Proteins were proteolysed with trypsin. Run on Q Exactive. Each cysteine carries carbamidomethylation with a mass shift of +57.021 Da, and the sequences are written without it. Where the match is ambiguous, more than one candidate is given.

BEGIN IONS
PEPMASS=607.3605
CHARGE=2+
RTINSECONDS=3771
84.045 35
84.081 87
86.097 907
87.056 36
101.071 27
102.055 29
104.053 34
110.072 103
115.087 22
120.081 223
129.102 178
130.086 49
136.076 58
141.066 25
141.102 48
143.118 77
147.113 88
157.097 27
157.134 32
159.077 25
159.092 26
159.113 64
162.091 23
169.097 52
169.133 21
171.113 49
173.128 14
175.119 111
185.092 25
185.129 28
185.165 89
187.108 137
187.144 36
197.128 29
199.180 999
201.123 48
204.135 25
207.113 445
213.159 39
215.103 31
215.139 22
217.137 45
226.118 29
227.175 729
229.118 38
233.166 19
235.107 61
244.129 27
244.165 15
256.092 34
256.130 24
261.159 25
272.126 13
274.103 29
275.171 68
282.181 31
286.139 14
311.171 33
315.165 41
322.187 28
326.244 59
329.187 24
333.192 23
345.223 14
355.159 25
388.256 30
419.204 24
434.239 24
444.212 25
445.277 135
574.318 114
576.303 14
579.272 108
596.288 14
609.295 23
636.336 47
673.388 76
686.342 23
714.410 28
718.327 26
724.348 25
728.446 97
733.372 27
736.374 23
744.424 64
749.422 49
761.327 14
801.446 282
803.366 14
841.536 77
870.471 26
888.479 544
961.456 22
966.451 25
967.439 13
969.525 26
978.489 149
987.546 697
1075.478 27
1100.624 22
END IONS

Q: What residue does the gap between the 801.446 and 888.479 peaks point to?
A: The gap equals 87.033 and corresponds to serine (S), which has a residue mass of 87.032.

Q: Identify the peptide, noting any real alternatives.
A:
- LIVSGAVEGLGAK [near certain]

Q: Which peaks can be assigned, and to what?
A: imm E-H2O (84.05) | imm K-NH3 (84.08) | imm L/I (86.10) | imm E (102.06) | y1-H2O (129.10) | y1-NH3 (130.09) | int(AV-CO) (143.12) | y1 (147.11) | int(VS-CO) (159.11) | int(VS-H2O) (169.10) | int(AV) (171.11) | int(IV-CO) (185.17) | int(VS) (187.11) | a2 (199.18) | y2-NH3 (201.12) | int(IV) (213.16) | int(VSG-H2O) (226.12) | b2 (227.18) | int(VE) (229.12) | int(VSG) (244.13) | y3 (275.17) | int(VEG) (286.14) | int(VSGA) (315.17) | b3 (326.24) | y4 (388.26) | y5 (445.28) | y6 (574.32) | y7 (673.39) | y8 (744.42) | y9 (801.45) | y10-H2O (870.47) | y10 (888.48) | y11 (987.55) | y12 (1100.62)

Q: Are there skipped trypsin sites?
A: It has none.